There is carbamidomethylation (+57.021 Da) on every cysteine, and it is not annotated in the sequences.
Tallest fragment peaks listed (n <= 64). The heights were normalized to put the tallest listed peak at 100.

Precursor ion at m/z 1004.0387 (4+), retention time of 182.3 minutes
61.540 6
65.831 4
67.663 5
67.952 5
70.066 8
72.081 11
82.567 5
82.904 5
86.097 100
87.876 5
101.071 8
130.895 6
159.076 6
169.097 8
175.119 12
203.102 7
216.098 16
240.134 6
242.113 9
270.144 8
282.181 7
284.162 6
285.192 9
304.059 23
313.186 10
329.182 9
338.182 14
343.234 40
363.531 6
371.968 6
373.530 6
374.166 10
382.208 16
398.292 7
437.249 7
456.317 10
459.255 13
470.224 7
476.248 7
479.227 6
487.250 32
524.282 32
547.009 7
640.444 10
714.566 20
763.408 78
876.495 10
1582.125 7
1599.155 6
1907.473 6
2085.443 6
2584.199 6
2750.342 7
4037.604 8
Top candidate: ASTNITGLAVHPDPLPALTSIYTSTLSSLSQLPAASVYR (confidence 0.60)
Neutral mass: 4012.126 Da
Matched peaks:
* 175.119 = y1 +R
* 338.182 = y2 +Y
* 437.249 = y3 +V
* 524.282 = y4 +S
* 763.408 = y7 +PAA
* 382.208 = y7++
* 876.495 = y8 +L
* 159.076 = b2 +AS
* 374.166 = b4 +TN
* 487.250 = b5 +I
* 242.113 = b3-H2O
* 470.224 = b5-NH3
* 459.255 = a5
* 169.097 = internal PA
* 216.098 = internal TN
* 240.134 = internal PAA
* 282.181 = internal LPA
* 329.182 = internal TNI
* 70.066 = immonium P
* 72.081 = immonium V
* 86.097 = immonium L/I
* 101.071 = immonium Q

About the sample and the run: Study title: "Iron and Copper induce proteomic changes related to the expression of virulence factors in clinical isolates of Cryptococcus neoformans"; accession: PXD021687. Taxon: Cryptococcus neoformans VNI. Sample details: strain: clinical isolate 2807 (VNI); material: cytoplasmic protein extract of yeast cells; medium: minimal medium. Peptides were generated by digestion with trypsin. MS instrument: Q Exactive HF.